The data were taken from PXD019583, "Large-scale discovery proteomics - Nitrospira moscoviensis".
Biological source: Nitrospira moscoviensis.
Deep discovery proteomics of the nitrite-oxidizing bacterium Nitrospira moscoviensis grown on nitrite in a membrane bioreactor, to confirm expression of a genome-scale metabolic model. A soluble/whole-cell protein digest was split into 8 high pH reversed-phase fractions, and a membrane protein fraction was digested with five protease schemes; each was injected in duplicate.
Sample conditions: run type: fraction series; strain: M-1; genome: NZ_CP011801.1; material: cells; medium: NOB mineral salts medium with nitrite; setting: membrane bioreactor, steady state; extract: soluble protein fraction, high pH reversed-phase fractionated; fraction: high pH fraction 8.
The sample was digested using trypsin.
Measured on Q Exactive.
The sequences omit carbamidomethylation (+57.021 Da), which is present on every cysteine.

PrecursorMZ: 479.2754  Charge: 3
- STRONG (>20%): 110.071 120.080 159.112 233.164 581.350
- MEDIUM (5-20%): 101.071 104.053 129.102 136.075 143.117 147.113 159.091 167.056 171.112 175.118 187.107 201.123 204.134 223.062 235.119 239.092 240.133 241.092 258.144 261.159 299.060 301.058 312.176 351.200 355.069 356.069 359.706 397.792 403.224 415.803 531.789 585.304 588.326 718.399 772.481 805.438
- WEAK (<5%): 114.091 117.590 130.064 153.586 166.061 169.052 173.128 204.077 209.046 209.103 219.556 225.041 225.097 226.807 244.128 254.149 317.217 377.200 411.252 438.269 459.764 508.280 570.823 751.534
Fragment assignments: y1+ = 175.118, y2+ = 312.176, y3+ = 411.252, y5+ = 581.350, y6++ = 359.706, y7+ = 805.438, y7++ = 403.224, y8++ = 459.764, y10++ = 531.789, y11++ = 588.326, b2+ = 261.159, b7+ = 718.399, y6-NH3++ = 351.200, a2+ = 233.164, internal LG-CO = 143.117, internal LG = 171.112, internal SI-CO = 173.128, internal SI = 201.123, internal SH = 225.097, internal LGS-H2O = 240.133, internal LGS = 258.144, imm. H = 110.071, imm. F = 120.080
Interpretation: FLLGSISHGIVHR (confident)
PTMs: none
Formula: C66H106N20O16
Precursor error: -3.6 ppm
Bonds covered: 9 of 12
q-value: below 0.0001
From protein: Putative Universal stress protein (NITMOv2_3935, A0A0K2GH84)
Measured neutral mass: 1434.804 Da
Stretches of unproven order: F1-L2, G4-S5, G9-I10